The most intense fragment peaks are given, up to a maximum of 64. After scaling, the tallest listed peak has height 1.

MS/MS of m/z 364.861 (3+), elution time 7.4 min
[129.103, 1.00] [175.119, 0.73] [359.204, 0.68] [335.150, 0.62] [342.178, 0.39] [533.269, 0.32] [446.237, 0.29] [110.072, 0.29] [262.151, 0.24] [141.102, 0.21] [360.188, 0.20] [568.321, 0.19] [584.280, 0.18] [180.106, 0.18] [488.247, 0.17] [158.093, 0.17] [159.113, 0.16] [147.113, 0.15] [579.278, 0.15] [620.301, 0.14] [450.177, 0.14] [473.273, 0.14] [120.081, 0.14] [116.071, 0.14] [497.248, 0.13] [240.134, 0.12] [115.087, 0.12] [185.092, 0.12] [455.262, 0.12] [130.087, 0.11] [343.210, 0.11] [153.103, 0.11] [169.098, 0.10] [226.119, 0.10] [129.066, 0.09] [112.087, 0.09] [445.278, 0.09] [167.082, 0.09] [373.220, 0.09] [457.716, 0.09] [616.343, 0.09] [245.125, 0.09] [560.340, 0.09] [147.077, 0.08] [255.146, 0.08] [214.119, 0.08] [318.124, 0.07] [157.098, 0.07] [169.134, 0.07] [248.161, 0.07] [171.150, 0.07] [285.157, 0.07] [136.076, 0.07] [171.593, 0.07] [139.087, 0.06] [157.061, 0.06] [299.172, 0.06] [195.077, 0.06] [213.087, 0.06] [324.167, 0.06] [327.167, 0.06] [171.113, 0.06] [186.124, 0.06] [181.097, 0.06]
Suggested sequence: KSGSISSSPSR - high
Formula: C43H77N15O18 | Share of listed intensity explained: 39% | Backbone bonds with an ion: 7 of 10 | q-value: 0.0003 | From protein: Delta(14)-sterol reductase LBR (Lbr, Q3U9G9) | Location: 64-74 | Precursor neutral mass: 1091.561 Da | Residues the ladder does not order: K1-S4
Annotation: 112.087 -> immonium R-NH3, 158.093 -> y1-NH3, 171.593 -> b4-H2O²⁺, 175.119 -> y1, 180.106 -> y3²⁺, 245.125 -> y2-NH3, 255.146 -> b3-H2O, 262.151 -> y2, 342.178 -> b4-H2O, 359.204 -> y3, 360.188 -> b4, 445.278 -> a5, 446.237 -> y4, 455.262 -> b5-H2O, 473.273 -> b5, 533.269 -> y5, 620.301 -> y6

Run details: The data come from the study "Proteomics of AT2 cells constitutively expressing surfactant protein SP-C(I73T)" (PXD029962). Species: Mus musculus. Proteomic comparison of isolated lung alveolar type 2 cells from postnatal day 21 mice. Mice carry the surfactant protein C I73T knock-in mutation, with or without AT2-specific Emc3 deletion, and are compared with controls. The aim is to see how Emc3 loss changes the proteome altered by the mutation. Sample conditions: strain: C57BL/6J; material: isolated lung alveolar type 2 cells; genotype: Sftpc I73T knock-in (I73T/CreERT). Enzymatic digestion was performed using trypsin. Spectra were recorded on Q Exactive HF using HCD fragmentation.